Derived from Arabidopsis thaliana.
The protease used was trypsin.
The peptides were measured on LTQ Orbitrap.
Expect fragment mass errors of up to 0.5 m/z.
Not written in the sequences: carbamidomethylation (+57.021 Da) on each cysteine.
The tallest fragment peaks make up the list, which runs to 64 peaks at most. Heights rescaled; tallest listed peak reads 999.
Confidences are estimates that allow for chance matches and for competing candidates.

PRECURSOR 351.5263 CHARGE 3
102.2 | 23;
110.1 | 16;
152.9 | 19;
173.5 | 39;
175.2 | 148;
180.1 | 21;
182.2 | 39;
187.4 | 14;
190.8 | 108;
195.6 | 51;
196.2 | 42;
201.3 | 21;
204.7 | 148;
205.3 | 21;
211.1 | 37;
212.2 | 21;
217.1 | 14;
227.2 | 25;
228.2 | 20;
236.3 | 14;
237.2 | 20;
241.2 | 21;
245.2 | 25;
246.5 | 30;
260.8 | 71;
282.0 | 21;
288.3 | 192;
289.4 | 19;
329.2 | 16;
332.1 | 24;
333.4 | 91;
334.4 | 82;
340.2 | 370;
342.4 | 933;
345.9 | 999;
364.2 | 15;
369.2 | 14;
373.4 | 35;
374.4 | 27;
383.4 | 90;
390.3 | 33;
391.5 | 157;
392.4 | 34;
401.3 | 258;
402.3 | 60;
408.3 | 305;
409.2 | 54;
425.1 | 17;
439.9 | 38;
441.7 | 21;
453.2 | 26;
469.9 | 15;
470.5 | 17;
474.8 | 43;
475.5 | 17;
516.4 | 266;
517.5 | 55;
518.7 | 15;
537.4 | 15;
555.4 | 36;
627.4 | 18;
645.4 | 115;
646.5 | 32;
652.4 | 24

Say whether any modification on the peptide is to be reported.
Nope.

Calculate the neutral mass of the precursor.
The value is 1051.557 Da, the product of (m/z − 1.00728) and 3.

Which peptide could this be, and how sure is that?
- NRHEDLLR - 99%

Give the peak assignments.
y1 = 175.2 | b3++ = 204.7 | y2 = 288.3 | precursor-H2O+++ = 345.9 | b6++ or y3-H2O = 383.4 | b3-H2O = 390.3 | y6++ = 391.5 | y3 = 401.3 | y3 isotope = 402.3 | b3 = 408.3 | b3 isotope = 409.2 | b7++ = 439.9 | y4 = 516.4 | y4 isotope = 517.5 | y5 = 645.4 | y5 isotope = 646.5 | b5 = 652.4

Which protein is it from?
Phototropin-2 (PHOT2, P93025), residues 339 to 346 (shared; other genes: 1).

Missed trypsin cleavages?
1 altogether: after R2.

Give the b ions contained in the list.
b3, b5 and b7.